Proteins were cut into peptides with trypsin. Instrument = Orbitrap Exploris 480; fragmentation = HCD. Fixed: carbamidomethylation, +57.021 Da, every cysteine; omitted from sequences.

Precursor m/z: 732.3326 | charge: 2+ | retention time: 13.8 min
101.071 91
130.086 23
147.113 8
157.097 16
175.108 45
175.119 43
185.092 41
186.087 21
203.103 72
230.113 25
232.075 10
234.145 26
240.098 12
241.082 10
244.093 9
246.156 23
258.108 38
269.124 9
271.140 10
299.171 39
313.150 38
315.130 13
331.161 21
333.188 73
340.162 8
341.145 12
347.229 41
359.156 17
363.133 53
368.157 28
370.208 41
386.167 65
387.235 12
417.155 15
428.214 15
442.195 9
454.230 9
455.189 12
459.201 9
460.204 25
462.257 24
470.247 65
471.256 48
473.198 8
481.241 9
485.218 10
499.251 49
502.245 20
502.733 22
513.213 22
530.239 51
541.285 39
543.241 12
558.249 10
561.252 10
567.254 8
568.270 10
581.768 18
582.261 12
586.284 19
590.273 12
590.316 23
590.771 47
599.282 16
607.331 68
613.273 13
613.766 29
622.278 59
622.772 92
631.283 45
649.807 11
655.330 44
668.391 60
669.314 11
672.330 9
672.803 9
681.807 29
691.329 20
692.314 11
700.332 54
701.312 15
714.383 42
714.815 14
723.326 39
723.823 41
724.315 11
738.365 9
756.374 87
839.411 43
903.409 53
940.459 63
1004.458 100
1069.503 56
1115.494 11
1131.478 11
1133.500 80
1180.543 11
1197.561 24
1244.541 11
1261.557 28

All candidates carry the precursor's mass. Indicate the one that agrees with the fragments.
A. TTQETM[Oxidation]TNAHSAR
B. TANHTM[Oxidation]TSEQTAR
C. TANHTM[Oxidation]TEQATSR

TTQETM[Oxidation]TNAHSAR (A). Totals of matched b and y ions: 20 for A, 4 for B and 3 for C.

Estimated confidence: confident, 99%
Identified fragments: 175.119 (y(1)) | 246.156 (y(2)) | 333.188 (y(3)) | 470.247 (y(4)) | 541.285 (y(5)) | 655.330 (y(6)) | 756.374 (y(7)) | 903.409 (y(8)) | 1004.458 (y(9)) | 502.733 (y(9)++) | 1133.500 (y(10)) | 567.254 (y(10)++) | 1261.557 (y(11)) | 631.283 (y(11)++) | 681.807 (y(12)++) | 203.103 (b(2)) | 331.161 (b(3)) | 460.204 (b(4)) | 561.252 (b(5)) | 1131.478 (b(10)) | 738.365 (y(7)-H2O) | 839.411 (y(8)-CH4SO) | 940.459 (y(9)-CH4SO) | 1069.503 (y(10)-CH4SO) | 1115.494 (y(10)-H2O) | 558.249 (y(10)-H2O++) | 1197.561 (y(11)-CH4SO) | 1244.541 (y(11)-NH3) | 599.282 (y(11)-CH4SO++) | 622.278 (y(11)-H2O++) | 622.772 (y(11)-NH3++) | 649.807 (y(12)-CH4SO++) | 672.803 (y(12)-H2O++) | 185.092 (b(2)-H2O) | 313.150 (b(3)-H2O) | 442.195 (b(4)-H2O) | 543.241 (b(5)-H2O) | 175.108 (a(2)) | 700.332 (precursor-CH4SO++) | 723.326 (precursor-H2O++) | 723.823 (precursor-NH3++) | 186.087 (internal NA) | 230.113 (internal TQ) | 240.098 (internal QE-H2O) | 258.108 (internal QE) | 341.145 (internal TQE-H2O) | 359.156 (internal TQE) | 363.133 (internal M[Oxidation]TN) | 101.071 (imm(Q))